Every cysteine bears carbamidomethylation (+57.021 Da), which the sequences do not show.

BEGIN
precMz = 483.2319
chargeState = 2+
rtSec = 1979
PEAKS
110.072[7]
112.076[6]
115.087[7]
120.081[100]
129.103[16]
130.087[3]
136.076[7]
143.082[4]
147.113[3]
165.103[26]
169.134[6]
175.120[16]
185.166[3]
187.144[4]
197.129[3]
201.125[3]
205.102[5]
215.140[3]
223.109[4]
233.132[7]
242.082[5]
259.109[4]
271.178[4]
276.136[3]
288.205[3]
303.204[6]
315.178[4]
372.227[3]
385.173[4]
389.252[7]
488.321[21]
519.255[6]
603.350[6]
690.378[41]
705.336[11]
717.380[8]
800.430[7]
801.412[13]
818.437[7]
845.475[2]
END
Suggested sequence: M[Oxidation]IWGETGR (strong, 90%)
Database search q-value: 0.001
Order not fixed by the main ion series: M1-I2, G4-G7
Peak annotations: 175.120 is y1, 197.129 is b2-CH4SO, 223.109 is y4-NH3^2+, 233.132 is a2, 315.178 is y3-H2O, 519.255 is y5, 705.336 is y6
Likely interfering peptide: FQSDVTIR, charge 2, m/z 483.26; its peaks: 276.136 is b2, 288.205 is y2, 389.252 is y3, 488.321 is y4, 603.350 is y5, 690.378 is y6, 818.437 is y7

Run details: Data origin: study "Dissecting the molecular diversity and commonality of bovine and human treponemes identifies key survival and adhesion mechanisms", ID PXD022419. Conditions of this sample: material: cell pellet. Proteins were digested with trypsin. What were the spectra measured on? Q Exactive.